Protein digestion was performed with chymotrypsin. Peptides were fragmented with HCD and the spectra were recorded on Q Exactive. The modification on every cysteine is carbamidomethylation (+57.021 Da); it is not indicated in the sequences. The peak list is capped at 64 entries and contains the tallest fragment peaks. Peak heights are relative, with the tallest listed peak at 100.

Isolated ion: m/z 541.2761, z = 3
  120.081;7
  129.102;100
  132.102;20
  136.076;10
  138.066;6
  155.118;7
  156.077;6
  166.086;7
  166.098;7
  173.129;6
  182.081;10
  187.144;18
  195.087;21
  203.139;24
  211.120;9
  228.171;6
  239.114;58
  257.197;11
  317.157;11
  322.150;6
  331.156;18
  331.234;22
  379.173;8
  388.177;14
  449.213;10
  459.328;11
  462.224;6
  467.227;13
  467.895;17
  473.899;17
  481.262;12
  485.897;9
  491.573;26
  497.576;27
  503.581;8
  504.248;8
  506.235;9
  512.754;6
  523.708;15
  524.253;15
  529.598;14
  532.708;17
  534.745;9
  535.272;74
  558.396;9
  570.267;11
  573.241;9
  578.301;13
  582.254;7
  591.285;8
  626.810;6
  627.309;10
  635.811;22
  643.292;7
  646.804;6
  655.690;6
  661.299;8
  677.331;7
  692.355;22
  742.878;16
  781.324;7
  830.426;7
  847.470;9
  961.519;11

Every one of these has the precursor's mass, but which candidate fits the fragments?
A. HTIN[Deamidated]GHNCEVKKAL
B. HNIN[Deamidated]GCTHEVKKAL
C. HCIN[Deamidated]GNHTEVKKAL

It's A: HTIN[Deamidated]GHNCEVKKAL.

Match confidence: very strong
Identified fragments:
132.102	y1
195.087	internal GH
203.139	y2
211.120	a2
228.171	internal VK
239.114	b2
257.197	internal KK
322.150	b6-H2O 2+
331.156	b6 2+
331.234	y3
379.173	b7-H2O 2+
388.177	b7 2+
449.213	b4-H2O
459.328	y4
467.227	b4
481.262	y8 2+
506.235	b5-H2O
523.708	b9-H2O 2+
532.708	b9 2+
535.272	precursor-H2O 3+
558.396	y5
573.241	b10-H2O 2+
578.301	y10 2+
582.254	b10 2+
626.810	y11-H2O 2+
635.811	y11 2+
643.292	b6-H2O
661.299	b6
692.355	y12 2+
742.878	y13 2+
847.470	y7
961.519	y8